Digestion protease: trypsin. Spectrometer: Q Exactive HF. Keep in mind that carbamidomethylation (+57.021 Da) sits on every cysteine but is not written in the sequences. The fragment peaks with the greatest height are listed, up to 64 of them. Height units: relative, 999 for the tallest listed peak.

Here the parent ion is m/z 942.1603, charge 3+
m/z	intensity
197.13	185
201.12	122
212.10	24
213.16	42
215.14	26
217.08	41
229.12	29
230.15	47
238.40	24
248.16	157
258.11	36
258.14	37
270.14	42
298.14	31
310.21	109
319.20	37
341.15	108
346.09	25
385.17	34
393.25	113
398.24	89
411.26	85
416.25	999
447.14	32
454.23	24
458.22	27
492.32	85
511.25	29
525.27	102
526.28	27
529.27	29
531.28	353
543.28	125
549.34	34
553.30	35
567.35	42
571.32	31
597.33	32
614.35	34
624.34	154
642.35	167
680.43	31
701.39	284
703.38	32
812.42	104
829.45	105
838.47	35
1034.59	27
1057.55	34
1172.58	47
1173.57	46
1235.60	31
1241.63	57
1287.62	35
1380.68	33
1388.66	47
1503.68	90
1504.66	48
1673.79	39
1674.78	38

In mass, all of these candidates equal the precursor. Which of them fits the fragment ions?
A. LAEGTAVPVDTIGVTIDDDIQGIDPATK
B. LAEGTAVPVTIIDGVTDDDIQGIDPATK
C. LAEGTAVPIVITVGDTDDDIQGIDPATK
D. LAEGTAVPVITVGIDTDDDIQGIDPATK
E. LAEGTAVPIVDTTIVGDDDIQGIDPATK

LAEGTAVPVITVGIDTDDDIQGIDPATK, choice D. Series b and y, matched ions: 12 for A, 13 for B, 13 for C, 15 for D and 11 for E.

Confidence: 0.90
Fragment annotation: 248.16 = y2, 319.20 = y3, 416.25 = y4, 531.28 = y5, 701.39 = y7, 829.45 = y8, 1057.55 = y10, 1172.58 = y11, 1287.62 = y12, 1388.66 = y13, 1503.68 = y14, 1673.79 = y16, 543.28 = b6, 642.35 = b7, 838.47 = b9, 230.15 = y2-H2O, 398.24 = y4-H2O, 812.42 = y8-NH3, 454.23 = b5-H2O, 525.27 = b6-H2O, 624.34 = b7-H2O, 1034.59 = b11-H2O, 614.35 = a7, 197.13 = internal VP, 201.12 = internal TV, 213.16 = internal VI, 215.14 = internal IT, 217.08 = internal DT, 229.12 = internal ID, 258.11 = internal AEG, 258.14 = internal TVG, 270.14 = internal PAT, 310.21 = internal PVI, 385.17 = internal DPAT, 411.26 = internal PVIT, 567.35 = internal PVITVG